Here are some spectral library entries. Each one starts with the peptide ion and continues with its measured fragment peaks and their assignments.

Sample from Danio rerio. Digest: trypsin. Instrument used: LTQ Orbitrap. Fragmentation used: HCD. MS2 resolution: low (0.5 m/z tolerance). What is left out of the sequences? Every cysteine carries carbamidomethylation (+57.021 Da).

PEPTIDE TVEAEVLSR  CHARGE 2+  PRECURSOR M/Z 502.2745
128.1	3	?
129.1	4	?
173.1	98	a2
174.1	7	?
175.1	4	y1
183.1	3	b2-18
201.1	36	b2
202.1	3	?
229.1	2	?
262.1	7	y2
281.1	5	?
299.0	6	?
300.2	2	?
312.2	3	b3-18
330.2	7	b3
358.2	2	y3-17
375.2	11	y3
383.2	3	b4-18
401.3	3	b4
411.1	2	?
415.0	5	?
474.3	11	y4
475.3	4	y4 iso1
484.1	2	?
512.1	1	?
524.2	1	?
585.5	2	?
603.3	14	y5
604.3	4	y5 iso1
660.3	1	?
674.4	33	y6
675.4	8	y6 iso1
785.4	11	y7-18
786.4	3	?
803.4	100	y7
804.4	39	y7 iso1
805.3	3	?
890.4	1	?
902.4	2	y8
Match confidence: 99%

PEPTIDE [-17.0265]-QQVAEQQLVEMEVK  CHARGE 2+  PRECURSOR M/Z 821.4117
147.2	41	y1
201.1	43	?
240.1	60	b2
300.2	35	?
311.1	65	a3
339.0	100	b3
353.3	37	?
357.2	50	?
375.1	42	y3
410.2	76	b4
411.2	26	b4 iso1
440.3	24	?
457.2	36	?
506.3	51	y4
515.6	27	?
539.0	42	?
552.0	60	?
570.3	56	?
571.2	60	?
608.5	47	?
621.7	51	?
622.6	75	?
635.3	76	y5
646.3	39	?
689.2	41	?
734.3	59	y6
737.6	28	?
847.5	39	y7
848.5	42	?
873.5	74	?
908.4	37	b8
944.4	36	?
945.5	51	?
975.6	47	y8
976.6	36	y8 iso1
1073.6	27	?
1086.5	31	?
1103.5	30	y9
1104.6	29	?
1304.7	34	?
Match confidence: 99%

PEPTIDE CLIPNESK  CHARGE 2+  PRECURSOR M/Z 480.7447
129.1	9	y1-18
130.2	7	?
133.1	9	a1
147.1	8	y1
183.1	14	?
185.2	8	?
212.2	10	?
234.2	11	y2
246.2	97	a2
247.2	11	?
274.1	58	b2
275.1	8	?
311.8	6	?
341.1	18	?
345.2	7	y3-18
359.2	5	a3
363.2	8	y3
387.2	18	b3
409.4	8	?
428.1	8	?
472.2	6	?
477.3	8	y4
513.2	4	?
541.3	4	?
556.3	7	y5-18
557.3	6	?
574.3	100	y5
575.2	27	y5 iso1
613.5	4	?
614.5	7	?
669.2	5	?
670.5	5	?
687.3	47	y6
688.3	16	y6 iso1
702.4	2	?
749.3	2	?
762.4	2	?
773.3	2	?
774.4	5	?
800.5	3	y7
Match confidence: 99%